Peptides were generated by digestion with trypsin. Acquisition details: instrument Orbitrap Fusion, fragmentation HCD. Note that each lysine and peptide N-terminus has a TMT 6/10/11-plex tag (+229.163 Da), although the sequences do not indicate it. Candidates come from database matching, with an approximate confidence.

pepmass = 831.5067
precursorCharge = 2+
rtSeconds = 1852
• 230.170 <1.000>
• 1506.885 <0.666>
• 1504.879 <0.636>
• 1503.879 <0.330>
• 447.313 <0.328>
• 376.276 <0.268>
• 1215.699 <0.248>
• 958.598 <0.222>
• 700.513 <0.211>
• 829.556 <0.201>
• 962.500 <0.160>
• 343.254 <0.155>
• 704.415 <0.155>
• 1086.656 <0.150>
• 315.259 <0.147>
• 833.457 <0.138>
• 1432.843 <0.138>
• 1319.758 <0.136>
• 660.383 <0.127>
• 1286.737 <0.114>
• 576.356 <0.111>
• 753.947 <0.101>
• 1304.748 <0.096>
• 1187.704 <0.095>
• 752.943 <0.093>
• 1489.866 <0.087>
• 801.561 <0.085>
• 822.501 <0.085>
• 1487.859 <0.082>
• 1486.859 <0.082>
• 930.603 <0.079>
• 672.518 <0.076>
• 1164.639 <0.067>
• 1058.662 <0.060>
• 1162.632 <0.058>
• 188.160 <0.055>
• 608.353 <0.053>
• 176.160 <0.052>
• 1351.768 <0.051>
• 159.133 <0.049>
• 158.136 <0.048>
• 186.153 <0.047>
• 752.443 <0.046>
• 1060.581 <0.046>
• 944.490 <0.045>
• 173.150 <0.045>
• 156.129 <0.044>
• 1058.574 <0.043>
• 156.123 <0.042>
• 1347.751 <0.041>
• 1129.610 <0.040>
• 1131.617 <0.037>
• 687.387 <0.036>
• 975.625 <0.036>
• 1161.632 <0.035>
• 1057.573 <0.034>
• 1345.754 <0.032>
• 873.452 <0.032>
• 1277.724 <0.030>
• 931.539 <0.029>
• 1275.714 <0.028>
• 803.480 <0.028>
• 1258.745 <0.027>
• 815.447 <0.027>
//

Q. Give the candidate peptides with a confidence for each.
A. IKEEQEAK
Estimated confidence: near certain, 99%
Other candidates: none close

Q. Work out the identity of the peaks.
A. y1 +K 376.276; y2 +A 447.313; y3 +E 576.356; y4 +Q 704.415; y5 +E 833.457; y6 +E 962.500; y7 +K 1319.758; y7++ 660.383; b1 +I 343.254; b2 +K 700.513; b3 +E 829.556; b4 +E 958.598; b5 +Q 1086.656; b6 +E 1215.699; b6++ 608.353; b7 +A 1286.737; y4-NH3 687.387; y5-H2O 815.447; y6-H2O 944.490; a1 315.259; a2 672.518; a3 801.561; a4 930.603; a5 1058.662; a6 1187.704; a7 1258.745; precursor-H2O++ 822.501; whole tag 230.170

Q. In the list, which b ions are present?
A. b1, b2, b3, b4, b5, b6 and b7.